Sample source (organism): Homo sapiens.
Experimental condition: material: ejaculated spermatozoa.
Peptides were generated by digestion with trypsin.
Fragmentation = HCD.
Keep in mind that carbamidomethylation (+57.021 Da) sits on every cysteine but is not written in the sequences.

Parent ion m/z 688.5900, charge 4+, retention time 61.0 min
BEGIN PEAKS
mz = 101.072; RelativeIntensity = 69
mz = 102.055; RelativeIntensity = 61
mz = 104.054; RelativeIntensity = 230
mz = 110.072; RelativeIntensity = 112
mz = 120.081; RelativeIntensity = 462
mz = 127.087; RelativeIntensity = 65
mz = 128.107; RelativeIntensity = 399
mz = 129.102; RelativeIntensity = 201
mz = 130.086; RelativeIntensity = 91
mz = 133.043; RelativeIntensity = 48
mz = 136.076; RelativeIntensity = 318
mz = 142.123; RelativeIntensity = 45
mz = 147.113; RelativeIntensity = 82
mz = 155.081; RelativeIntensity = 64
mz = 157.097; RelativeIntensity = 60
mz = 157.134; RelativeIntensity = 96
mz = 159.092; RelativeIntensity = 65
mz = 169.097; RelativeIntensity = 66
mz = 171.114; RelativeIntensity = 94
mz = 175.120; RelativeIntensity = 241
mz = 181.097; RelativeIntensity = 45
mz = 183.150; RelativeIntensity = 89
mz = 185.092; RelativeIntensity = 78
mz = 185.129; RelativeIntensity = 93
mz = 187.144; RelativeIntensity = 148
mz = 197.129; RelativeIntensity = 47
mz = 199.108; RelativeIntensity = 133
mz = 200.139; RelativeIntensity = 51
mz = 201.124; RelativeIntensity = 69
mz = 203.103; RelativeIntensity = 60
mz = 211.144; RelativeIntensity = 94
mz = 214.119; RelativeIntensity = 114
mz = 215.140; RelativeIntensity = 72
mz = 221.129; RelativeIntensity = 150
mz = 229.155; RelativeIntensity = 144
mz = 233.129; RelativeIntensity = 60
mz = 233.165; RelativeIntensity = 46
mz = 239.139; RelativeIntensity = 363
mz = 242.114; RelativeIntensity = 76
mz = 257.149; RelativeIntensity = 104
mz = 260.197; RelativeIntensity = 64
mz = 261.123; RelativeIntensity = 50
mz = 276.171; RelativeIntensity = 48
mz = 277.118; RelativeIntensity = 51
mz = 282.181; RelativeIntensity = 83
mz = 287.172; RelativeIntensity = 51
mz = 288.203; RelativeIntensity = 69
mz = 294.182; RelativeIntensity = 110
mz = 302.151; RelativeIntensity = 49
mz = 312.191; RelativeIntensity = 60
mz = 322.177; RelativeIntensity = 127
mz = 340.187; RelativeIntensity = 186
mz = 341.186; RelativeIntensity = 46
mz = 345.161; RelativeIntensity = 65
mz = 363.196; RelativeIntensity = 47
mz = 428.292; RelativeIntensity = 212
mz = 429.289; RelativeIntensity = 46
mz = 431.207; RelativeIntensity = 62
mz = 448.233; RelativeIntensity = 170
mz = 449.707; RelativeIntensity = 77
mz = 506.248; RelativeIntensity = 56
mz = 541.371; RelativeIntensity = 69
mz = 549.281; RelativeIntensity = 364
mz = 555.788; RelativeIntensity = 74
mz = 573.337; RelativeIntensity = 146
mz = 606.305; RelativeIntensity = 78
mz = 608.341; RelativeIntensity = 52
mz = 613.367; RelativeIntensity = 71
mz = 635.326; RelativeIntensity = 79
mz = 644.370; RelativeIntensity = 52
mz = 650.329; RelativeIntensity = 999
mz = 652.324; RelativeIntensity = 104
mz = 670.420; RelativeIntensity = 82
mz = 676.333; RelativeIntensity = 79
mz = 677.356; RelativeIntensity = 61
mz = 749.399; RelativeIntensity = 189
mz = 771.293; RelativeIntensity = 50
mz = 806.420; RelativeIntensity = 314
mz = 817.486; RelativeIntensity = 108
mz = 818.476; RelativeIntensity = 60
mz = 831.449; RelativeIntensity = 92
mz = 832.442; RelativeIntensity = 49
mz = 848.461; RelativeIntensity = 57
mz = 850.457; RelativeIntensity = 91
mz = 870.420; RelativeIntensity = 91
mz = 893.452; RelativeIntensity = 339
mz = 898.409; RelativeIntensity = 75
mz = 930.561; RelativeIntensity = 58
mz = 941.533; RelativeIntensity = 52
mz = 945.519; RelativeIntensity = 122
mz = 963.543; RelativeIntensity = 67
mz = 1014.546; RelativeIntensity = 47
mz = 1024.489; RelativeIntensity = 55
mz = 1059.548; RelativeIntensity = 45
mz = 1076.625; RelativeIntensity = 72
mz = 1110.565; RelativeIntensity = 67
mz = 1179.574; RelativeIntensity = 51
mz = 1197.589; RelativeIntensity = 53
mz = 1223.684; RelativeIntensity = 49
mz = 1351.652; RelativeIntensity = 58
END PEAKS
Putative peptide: [Carbamyl]-LTTPTYGDLNHLVSATMSGVTTCLR
How sure: strong
Formula: C116H191N33O40S2
Theoretical neutral mass: 2750.3368 Da
Share of listed intensity explained: 35%
Bond coverage: 10 of 24
Explained peaks: [(175.120, "y(1)"), (288.203, "y(2)"), (448.233, "y(3)"), (549.281, "y(4)"), (650.329, "y(5)"), (749.399, "y(6)"), (806.420, "y(7)"), (893.452, "y(8)"), (1024.489, "y(9)"), (157.097, "b(1)"), (431.207, "y(3)-NH3"), (341.186, "b(3)-H2O"), (1351.652, "b(12)-H2O"), (676.333, "b(12)-H2O++"), (129.102, "a(1)"), (104.054, "imm. M"), (110.072, "imm. H"), (133.043, "imm. C(cam)"), (136.076, "imm. Y")]
Another precursor seems to contribute: NPLTTVEDPYLFELPALK, charge 3, m/z 687.37; its peaks: y(1) 147.113, y(2) 260.197, y(5) 541.371, y(7) 817.486, b(8) 870.420, y(8) 930.561